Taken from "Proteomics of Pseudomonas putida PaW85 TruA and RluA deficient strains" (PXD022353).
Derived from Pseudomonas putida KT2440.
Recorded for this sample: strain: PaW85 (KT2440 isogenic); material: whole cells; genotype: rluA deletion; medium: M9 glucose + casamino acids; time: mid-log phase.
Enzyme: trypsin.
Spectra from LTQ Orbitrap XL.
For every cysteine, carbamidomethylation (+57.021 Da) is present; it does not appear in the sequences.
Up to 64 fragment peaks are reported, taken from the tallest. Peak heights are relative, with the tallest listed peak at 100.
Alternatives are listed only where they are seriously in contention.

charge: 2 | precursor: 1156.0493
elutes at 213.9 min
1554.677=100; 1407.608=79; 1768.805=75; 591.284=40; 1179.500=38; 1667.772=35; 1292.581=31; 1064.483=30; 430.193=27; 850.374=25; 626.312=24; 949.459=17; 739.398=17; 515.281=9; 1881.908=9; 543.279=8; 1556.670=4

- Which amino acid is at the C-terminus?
  Arginine, R.

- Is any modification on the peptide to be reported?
  No reportable modification.

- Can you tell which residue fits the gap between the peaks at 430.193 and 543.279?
  The residue matching the gap of 113.086 is leucine or isoleucine (L/I), residue mass 113.084.

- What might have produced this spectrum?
  SGVGEITLFDLDDVCVSNTNR
Reliability: near certain

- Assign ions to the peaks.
  b5 at 430.193, a6 at 515.281, b6 at 543.279, y5 at 591.284, b7-H2O at 626.312, b8-H2O at 739.398, y7 at 850.374, y8 at 949.459, y9 at 1064.483, y10 at 1179.500, y11 at 1292.581, y12 at 1407.608, y13 at 1554.677, y14 at 1667.772, y15 at 1768.805, y16 at 1881.908

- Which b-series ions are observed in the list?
  b5 and b6.

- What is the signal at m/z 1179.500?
  m/z 1179.500, ion y10, the last 10 residues (DDVCVSNTNR), charge 1+.

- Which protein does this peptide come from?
  tRNA threonylcarbamoyladenosine dehydratase (tcdA, Q88MP3), residues 49 to 69.

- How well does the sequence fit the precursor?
  Expected m/z 1156.0472; deviation +1.8 ppm.